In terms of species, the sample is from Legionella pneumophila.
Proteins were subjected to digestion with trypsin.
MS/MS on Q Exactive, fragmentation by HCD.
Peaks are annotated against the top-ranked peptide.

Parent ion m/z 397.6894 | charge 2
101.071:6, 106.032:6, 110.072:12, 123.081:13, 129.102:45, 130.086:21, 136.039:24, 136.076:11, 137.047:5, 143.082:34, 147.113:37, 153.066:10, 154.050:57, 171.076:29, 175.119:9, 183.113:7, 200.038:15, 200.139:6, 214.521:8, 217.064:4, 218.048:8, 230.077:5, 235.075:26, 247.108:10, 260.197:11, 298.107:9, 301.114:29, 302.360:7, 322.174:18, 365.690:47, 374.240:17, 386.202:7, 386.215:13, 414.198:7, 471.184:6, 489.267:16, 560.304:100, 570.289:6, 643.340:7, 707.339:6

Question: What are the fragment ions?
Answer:
147.11  y1 +K
260.20  y2 +L
374.24  y3 +N
489.27  y4 +D
560.30  y5 +A
707.34  y6 +M[Oxidation]
235.08  b2 +SM[Oxidation]
129.10  y1-H2O
130.09  y1-NH3
643.34  y6-CH4SO
171.08  b2-CH4SO
217.06  b2-H2O
471.18  b5-CH4SO
365.69  precursor-CH4SO++
301.11  int ADN
414.20  int ADNL

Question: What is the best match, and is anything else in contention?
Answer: SM[Oxidation]ADNLK, probability 0.99